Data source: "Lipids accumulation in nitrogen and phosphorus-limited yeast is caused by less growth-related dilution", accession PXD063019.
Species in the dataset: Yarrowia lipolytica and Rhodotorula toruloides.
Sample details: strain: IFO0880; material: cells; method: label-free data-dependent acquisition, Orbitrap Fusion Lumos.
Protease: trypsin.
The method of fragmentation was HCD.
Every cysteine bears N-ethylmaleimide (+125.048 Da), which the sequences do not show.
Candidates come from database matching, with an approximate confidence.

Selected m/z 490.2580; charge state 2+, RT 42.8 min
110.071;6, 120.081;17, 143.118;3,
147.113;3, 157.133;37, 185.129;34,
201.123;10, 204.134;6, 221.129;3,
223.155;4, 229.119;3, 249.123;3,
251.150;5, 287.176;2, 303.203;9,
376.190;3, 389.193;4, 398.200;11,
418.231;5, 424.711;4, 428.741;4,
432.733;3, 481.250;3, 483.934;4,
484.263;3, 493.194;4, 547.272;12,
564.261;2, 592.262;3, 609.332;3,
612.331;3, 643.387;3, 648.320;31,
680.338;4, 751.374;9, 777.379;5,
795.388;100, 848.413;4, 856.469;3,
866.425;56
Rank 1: IAFTEDVGK
Confidence: 99%
PTMs: none | Elemental formula: C44H70N10O15 | Monoisotopic mass: 978.5022 Da | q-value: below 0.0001 | Precursor neutral mass: 978.501 Da | Cleavage: one end was not made by the enzyme
Annotation: 147.113 = y1 | 204.134 = y2 | 303.203 = y3 | 418.231 = y4 | 547.272 = y5 | 648.320 = y6 | 795.388 = y7 | 398.200 = y7++ | 866.425 = y8 | 185.129 = b2 | 777.379 = y7-H2O | 389.193 = y7-H2O++ | 848.413 = y8-H2O | 424.711 = y8-H2O++ | 157.133 = a2 | 481.250 = p-H2O++ | 221.129 = internal-FT-CO | 249.123 = internal-FT | 493.194 = internal-FTED | 120.081 = imm(F)